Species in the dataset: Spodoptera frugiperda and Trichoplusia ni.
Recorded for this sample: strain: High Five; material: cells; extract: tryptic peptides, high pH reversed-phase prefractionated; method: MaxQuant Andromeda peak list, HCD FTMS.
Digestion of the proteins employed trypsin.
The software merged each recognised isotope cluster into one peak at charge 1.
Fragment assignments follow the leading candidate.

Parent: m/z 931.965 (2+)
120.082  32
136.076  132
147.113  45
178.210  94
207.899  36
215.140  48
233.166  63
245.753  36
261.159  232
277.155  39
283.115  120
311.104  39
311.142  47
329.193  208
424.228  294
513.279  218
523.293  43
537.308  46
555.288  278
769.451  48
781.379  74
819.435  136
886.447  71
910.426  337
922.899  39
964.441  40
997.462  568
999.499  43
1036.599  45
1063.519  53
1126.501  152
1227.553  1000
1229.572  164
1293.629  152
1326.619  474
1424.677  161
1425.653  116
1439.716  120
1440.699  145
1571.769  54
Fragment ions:
y3 329.19
y5 555.29
y8 910.43
y9 997.46
y10 1126.50
y11 1227.55
y12 1326.62
y13 1439.72
b2 261.16
b3 424.23
b4 537.31
a2 233.17
internal YL 277.16
internal FY 311.14
internal FYLV 523.29
Imm-F 120.08
Imm-Y 136.08
Sequence: IFYLVTESPEEPEPGR
Conf.: 0.99
Formula: C85H127N19O28; Intensity explained: 67%; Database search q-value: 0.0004; Protein: Hemolin (LOC113508005, A0A7E5X0Q0); Location: 1655-1670; Observed mass: 1861.915 Da; Residues the ladder does not order: I1-F2, P9-E11, P12-E13, P14-R16